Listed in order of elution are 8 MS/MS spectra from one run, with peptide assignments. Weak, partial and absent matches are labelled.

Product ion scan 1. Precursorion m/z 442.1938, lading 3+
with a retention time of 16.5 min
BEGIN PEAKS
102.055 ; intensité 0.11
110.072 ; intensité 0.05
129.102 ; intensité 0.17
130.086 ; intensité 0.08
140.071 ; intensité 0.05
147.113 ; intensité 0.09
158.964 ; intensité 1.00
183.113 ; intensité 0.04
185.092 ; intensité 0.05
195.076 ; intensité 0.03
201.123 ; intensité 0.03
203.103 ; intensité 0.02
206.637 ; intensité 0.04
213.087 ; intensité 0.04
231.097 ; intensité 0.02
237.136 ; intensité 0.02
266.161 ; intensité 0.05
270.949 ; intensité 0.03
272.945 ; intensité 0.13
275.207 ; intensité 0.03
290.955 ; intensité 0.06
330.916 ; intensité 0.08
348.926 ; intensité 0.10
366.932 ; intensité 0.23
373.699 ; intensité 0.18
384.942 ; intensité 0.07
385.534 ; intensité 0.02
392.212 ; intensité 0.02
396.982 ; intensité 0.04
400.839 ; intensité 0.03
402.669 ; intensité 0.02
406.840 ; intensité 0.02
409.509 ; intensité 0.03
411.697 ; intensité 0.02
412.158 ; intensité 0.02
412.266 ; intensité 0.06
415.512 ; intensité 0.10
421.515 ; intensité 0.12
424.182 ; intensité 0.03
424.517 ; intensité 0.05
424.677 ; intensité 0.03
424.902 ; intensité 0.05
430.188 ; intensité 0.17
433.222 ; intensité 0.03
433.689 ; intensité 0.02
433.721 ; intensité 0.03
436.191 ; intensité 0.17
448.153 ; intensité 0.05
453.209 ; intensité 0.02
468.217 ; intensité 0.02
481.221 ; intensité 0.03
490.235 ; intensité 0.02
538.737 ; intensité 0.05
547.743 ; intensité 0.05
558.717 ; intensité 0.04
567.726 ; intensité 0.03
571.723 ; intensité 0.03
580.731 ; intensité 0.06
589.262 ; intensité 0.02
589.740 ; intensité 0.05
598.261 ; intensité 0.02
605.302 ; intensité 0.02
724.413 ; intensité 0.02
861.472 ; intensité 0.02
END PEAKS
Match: ETDITEADHKK, carrying a calcium ion in place of two protons (+37.947 Da) at an undetermined site
Chance of being right: 90%
Marked peaks: a1 102.055, imm H 110.072, y1-H2O 129.102, y1-NH3 130.086, y1 147.113, a2 203.103, y3^2 206.637, b2-H2O 213.087, b2 231.097, y2 275.207, y3 412.266, y7^2 433.689, p-H2O^3 436.191, y8-H2O^2 481.221, y8^2 490.235, y9-H2O^2 538.737, y9^2 547.743, b10-H2O^2 580.731, y10-H2O^2 589.262, b10^2 589.740, y10^2 598.261

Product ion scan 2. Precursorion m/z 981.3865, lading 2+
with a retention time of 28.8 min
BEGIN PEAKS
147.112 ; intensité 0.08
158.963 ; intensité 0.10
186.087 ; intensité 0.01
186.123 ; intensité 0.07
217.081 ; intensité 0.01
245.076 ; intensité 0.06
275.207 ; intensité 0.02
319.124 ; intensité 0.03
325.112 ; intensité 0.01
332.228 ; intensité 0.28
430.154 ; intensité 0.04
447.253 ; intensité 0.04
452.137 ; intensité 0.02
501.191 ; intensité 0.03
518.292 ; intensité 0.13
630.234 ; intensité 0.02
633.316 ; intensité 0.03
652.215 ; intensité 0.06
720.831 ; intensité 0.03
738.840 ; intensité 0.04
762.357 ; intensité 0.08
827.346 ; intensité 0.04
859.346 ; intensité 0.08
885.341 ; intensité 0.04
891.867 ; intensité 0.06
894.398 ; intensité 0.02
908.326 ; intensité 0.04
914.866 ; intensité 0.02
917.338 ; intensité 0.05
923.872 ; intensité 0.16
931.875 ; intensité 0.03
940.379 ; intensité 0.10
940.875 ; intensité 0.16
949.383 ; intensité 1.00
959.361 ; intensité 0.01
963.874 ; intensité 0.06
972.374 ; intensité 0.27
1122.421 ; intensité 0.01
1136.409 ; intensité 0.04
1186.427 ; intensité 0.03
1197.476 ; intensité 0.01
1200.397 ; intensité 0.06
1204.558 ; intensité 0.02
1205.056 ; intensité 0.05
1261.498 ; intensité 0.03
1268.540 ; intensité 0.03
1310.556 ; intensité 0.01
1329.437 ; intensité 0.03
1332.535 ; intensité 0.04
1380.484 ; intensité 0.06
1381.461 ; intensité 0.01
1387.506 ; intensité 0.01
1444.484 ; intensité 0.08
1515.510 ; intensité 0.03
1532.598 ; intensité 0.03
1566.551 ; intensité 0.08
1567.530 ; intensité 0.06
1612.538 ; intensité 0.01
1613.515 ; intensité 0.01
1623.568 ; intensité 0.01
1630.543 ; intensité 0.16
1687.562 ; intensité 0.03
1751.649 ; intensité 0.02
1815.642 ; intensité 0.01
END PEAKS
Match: DEGQAEATNM(ox)DEDADGKK with a sodium ion in place of a proton (+21.982 Da) (unlocalised)
Chance of being right: 90%
Marked peaks: y1 147.112, int(GQ) 186.087, int(GK) 186.123, a2 217.081, b2 245.076, y2 275.207, y3 332.228, b4 430.154, y4 447.253, b5 501.191, y5 518.292, b6 630.234, y6 633.316, y7 762.357, y16-CH4SO^2 827.346, y16^2 859.346, y17-CH4SO^2 891.867, b17^2 908.326, y17-H2O^2 914.866, y17^2 923.872, p-CH4SO^2 949.383, p-H2O^2 972.374, b11-CH4SO 1136.409, b11 1200.397, y11 1261.498, b12 1329.437, y12 1332.535, b13 1444.484, b14 1515.510, y14 1532.598, b15-H2O 1612.538, b15-NH3 1613.515, b16-CH4SO 1623.568, b15 1630.543, b16 1687.562, b17-CH4SO 1751.649, b17 1815.642

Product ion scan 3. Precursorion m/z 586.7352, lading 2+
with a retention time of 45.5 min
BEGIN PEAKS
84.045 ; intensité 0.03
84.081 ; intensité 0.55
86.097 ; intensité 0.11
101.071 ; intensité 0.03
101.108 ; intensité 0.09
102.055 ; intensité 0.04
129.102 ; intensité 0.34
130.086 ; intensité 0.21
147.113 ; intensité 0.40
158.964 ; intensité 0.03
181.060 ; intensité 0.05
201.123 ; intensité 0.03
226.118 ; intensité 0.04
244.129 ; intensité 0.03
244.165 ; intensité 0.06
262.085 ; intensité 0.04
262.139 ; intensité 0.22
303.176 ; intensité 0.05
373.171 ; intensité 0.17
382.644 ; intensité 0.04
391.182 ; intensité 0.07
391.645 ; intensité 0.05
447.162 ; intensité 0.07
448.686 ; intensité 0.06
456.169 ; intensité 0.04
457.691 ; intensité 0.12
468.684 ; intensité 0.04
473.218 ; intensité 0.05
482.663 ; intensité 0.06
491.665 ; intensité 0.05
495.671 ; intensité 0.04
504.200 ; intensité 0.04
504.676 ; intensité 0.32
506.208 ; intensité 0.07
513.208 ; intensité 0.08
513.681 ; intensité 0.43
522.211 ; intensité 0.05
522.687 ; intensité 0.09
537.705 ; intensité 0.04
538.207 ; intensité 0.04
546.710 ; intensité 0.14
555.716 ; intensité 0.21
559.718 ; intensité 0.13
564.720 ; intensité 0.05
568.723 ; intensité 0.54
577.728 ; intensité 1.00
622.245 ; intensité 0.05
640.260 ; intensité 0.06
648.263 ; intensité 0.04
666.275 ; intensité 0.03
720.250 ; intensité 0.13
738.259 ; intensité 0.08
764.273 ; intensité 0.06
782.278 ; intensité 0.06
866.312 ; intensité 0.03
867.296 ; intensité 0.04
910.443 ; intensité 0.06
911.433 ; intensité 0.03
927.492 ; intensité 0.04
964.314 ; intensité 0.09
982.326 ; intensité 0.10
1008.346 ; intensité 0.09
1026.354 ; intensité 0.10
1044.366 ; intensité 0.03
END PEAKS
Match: no reliable match

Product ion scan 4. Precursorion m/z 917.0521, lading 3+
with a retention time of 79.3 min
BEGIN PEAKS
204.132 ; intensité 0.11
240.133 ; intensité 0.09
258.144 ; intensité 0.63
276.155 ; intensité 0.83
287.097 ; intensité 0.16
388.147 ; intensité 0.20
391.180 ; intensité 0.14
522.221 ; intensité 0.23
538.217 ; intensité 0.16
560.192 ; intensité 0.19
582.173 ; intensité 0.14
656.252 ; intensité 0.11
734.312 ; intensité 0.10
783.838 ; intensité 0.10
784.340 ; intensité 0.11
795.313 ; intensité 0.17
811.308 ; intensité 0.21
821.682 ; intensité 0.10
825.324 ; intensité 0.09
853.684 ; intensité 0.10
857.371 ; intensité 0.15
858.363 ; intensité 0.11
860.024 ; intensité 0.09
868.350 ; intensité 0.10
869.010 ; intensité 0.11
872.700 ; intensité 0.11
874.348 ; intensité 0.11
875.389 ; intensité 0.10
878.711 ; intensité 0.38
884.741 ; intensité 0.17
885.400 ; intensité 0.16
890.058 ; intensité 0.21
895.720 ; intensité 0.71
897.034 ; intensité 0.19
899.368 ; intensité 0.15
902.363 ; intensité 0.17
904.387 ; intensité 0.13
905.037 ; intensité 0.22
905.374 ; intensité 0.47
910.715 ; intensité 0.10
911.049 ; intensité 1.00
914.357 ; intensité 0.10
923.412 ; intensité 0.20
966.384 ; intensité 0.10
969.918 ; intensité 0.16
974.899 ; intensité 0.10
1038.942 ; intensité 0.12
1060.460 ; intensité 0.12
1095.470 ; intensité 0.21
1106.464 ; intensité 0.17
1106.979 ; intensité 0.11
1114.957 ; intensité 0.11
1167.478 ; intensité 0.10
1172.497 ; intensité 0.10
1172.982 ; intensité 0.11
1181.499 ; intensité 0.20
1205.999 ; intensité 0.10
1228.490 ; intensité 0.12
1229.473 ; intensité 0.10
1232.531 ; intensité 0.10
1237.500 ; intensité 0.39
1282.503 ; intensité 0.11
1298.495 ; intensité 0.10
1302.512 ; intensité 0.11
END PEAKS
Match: DGNTGDIKEEGTLVDEDKGTDMDEK, carrying a potassium ion in place of a proton (+37.956 Da) at an undetermined site
Chance of being right: 90%
Marked peaks: y2-H2O 258.144, y2 276.155, b3 287.097, b4 388.147, y3 391.180, y4 522.221, b6 560.192, b7-NH3 656.252, b14^2 734.312, b8-NH3 784.340, y7 795.313, y22^3 821.682, y24^3 878.711, p-H2O^3 911.049, y8 923.412, y17-NH3^2 966.384, y17^2 974.899, y18^2 1038.942, y19^2 1095.470, y10 1167.478, y21-H2O^2 1172.497, y21-NH3^2 1172.982, y21^2 1181.499, b23-H2O^2 1228.490, b23^2 1237.500, y11 1282.503

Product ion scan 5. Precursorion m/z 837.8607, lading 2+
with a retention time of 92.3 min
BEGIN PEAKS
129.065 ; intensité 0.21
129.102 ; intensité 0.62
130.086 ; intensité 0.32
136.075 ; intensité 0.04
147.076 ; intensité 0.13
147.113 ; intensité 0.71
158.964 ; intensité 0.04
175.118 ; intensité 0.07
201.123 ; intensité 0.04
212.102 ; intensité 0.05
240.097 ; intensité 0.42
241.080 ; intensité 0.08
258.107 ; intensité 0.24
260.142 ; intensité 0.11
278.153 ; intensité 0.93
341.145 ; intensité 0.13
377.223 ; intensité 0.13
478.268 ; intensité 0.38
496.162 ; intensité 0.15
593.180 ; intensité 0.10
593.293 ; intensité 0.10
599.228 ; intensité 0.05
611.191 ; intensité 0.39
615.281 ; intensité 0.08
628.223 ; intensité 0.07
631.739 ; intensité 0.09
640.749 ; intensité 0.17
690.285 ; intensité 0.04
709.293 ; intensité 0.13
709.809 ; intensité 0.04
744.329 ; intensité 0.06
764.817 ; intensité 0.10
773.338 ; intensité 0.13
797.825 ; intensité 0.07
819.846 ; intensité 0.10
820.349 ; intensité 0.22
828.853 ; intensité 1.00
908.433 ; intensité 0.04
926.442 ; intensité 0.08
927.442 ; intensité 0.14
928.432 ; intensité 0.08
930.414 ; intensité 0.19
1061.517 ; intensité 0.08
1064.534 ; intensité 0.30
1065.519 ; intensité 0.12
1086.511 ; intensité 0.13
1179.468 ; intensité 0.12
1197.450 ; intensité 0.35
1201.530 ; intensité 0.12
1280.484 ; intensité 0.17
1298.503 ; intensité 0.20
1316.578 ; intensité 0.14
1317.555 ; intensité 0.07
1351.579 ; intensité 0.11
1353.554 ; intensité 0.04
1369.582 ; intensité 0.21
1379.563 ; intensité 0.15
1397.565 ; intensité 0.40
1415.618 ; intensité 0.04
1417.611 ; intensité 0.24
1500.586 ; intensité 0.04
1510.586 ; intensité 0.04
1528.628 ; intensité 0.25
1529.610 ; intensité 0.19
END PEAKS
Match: EQTDDGVSVEDTVMK with a sodium ion in place of a proton (+21.982 Da) (unlocalised)
Chance of being right: 90%
Marked peaks: y1-H2O 129.102, y1-NH3 130.086, y1 147.113, int(TV) 201.123, b2-H2O 240.097, b2-NH3 241.080, b2 258.107, y2-H2O 260.142, y2 278.153, b3-H2O 341.145, y3 377.223, y4 478.268, b5-H2O 593.180, y5 593.293, b5 611.191, y14-NH3^2 764.817, y14^2 773.338, p-H2O^2 828.853, y8 908.433, y10 1064.534, b11 1197.450, y11 1201.530, b12-H2O 1280.484, b12 1298.503, y12 1316.578, b13-H2O 1379.563, b13 1397.565, y13 1417.611, b14-H2O 1510.586, b14 1528.628

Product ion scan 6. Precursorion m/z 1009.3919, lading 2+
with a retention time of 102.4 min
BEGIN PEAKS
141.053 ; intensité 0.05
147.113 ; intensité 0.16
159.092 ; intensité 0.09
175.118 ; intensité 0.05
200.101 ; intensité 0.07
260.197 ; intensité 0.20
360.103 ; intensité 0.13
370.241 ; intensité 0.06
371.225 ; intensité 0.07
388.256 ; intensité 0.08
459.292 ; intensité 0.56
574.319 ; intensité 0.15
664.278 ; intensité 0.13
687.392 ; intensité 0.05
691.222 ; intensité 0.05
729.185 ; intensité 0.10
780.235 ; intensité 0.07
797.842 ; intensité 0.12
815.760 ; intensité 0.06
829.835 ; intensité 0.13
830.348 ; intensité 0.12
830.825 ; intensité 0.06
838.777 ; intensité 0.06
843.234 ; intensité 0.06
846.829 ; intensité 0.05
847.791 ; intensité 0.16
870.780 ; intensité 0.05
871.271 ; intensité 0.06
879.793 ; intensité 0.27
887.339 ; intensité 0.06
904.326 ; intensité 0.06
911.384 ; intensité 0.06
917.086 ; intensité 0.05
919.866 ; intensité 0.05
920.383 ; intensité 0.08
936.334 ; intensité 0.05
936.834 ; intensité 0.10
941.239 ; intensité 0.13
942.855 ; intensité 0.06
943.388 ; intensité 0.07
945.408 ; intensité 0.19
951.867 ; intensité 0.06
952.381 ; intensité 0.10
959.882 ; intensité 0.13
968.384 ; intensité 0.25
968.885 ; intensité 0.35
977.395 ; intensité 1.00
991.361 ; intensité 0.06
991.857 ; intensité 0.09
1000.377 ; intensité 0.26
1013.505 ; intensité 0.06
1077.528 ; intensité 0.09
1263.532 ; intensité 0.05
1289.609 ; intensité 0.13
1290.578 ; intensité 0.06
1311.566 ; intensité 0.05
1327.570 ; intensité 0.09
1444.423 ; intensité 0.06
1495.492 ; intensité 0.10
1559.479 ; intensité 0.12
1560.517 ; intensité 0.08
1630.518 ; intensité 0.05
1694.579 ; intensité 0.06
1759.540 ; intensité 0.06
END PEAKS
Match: DEDMAEPDNM(ox)EIDAQIK with a potassium ion in place of a proton (+37.956 Da) (unlocalised)
Chance of being right: 90%
Marked peaks: y1 147.113, y2 260.197, b3 360.103, y3-NH3 371.225, y3 388.256, y4 459.292, y5 574.319, y6 687.392, b6 729.185, y14-CH4SO^2 797.842, y14^2 829.835, y16-H2O^2 942.855, y16^2 951.867, p-CH4SO^2 977.395, p-H2O^2 1000.377, y9 1077.528, y11 1289.609, b13-CH4SO 1495.492, b13 1559.479, b14 1630.518, b15-CH4SO 1694.579

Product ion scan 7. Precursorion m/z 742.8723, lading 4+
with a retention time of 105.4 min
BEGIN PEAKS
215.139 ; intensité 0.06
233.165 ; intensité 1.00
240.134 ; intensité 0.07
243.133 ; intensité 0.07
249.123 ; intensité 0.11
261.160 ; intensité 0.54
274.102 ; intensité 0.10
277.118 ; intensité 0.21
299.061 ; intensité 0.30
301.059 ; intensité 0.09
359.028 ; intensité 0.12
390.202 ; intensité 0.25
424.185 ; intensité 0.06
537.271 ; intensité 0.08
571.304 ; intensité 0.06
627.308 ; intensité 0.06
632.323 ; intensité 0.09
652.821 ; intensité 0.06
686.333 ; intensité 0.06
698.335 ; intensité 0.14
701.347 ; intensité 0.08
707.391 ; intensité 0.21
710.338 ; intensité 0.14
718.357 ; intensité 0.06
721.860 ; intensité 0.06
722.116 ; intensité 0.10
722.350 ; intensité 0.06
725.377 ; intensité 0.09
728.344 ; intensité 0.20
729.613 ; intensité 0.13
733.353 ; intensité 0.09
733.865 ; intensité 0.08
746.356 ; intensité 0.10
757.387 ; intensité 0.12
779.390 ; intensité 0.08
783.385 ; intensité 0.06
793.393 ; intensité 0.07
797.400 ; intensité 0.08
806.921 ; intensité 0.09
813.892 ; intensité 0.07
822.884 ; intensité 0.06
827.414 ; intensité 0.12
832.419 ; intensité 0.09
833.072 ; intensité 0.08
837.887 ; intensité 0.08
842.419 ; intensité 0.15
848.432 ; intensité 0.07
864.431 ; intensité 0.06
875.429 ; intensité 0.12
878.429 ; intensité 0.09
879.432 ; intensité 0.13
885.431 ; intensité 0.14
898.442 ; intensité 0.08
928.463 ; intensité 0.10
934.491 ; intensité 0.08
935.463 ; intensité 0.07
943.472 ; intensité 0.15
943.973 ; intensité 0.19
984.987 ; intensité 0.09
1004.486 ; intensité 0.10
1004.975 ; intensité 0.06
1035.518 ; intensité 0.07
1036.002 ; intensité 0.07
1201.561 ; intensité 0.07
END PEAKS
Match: LFEFLEKPHVTGDVTGDTTVSEK(hex)EK
Chance of being right: 25%
Other contenders: LFEFLEKPHVTGDVTGDTTVSEKEK(hex) - 5%; something unlisted - 70%
Marked peaks (top candidate): a2 233.165, b2 261.160, int(TGD) 274.102, b3 390.202, int(FEF) 424.185, b4 537.271, b9^2 571.304, b13^2 757.387, b6 779.390, b14^2 806.921, b15-H2O^2 848.432, b23^3 898.442, b17^2 943.472, b17^2 isotope 943.973, b18-H2O^2 984.987, b19-H2O^2 1035.518, b19-NH3^2 1036.002

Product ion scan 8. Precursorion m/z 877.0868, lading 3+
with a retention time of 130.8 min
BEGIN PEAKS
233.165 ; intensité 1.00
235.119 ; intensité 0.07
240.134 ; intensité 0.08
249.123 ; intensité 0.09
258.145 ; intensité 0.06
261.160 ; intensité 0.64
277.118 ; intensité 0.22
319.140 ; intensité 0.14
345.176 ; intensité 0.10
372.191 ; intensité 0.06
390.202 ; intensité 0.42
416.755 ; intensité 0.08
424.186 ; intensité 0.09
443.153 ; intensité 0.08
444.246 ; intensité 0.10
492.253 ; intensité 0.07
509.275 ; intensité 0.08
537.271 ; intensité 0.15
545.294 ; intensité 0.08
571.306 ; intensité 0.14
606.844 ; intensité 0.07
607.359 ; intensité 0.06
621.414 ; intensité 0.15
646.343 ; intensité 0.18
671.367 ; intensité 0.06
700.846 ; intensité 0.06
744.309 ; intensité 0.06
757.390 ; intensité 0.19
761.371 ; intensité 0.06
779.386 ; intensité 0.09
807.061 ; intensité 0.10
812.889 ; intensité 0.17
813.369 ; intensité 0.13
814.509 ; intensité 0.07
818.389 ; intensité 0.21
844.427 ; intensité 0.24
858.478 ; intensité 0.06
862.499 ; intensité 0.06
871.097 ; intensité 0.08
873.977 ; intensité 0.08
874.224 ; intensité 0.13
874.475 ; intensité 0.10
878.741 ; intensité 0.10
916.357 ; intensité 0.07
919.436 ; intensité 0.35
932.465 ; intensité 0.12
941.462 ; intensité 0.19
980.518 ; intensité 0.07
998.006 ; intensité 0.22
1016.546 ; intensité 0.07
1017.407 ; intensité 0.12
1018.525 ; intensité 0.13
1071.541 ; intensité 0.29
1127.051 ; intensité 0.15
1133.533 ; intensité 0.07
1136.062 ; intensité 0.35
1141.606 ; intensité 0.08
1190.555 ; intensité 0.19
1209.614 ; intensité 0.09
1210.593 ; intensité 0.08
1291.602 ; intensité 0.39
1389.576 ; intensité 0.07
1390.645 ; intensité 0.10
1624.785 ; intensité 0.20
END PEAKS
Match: LFEFLEKPHVTGDVTGDTTVS(ph)EK
Chance of being right: 95%
Backbone bonds with an ion: 13 of 22
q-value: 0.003
Marked peaks: a2 233.165, int(PH) 235.119, int(FE-CO) 249.123, y2-H2O 258.145, b2 261.160, int(FE) 277.118, y3-H3PO4 345.176, b3-H2O 372.191, b3 390.202, int(FEF) 424.186, y3 443.153, y4-H3PO4 444.246, int(EKPH) 492.253, a4 509.275, b4 537.271, y5-H3PO4 545.294, b9^2 571.306, y6-H3PO4 646.343, b11^2 671.367, y6 744.309, b13^2 757.390, y7-H3PO4 761.371, b6 779.386, y16-H3PO4^2 812.889, y15^2 813.369, y8-H3PO4 818.389, p-H3PO4^3 844.427, p-H2O^3 871.097, y8 916.357, y9-H3PO4 919.436, y18-H3PO4^2 941.462, y19-H3PO4^2 998.006, y9 1017.407, y20-H3PO4^2 1071.541, y11-H3PO4 1133.533, y21-H3PO4^2 1136.062, b9 1141.606, y12-H3PO4 1190.555, y22-H3PO4^2 1209.614, y13-H3PO4 1291.602, y13 1389.576, y16-H3PO4 1624.785

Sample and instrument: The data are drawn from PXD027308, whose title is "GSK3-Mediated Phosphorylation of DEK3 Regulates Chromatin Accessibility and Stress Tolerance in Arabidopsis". The biological material was derived from Arabidopsis thaliana. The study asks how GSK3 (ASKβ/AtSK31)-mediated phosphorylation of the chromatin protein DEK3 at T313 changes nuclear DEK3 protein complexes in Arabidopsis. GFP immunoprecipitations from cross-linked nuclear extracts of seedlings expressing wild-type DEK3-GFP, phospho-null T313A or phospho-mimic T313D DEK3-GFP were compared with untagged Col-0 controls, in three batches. 10-day-old seedlings formaldehyde cross-linked; nuclei isolated, chromatin sonicated; anti-GFP immunoprecipitation; glycine elution, trypsin digestion; nanoLC (UltiMate 3000, 2 h gradient) on Q Exactive. Experimental condition: material: seedling nuclei; time: 10 days old; genotype: DEK3-GFP wild type; treatment: GFP immunoprecipitation; extract: anti-GFP pull-down of cross-linked nuclear extract. Digestion: trypsin. Peptides were fragmented with HCD and the spectra were recorded on Q Exactive.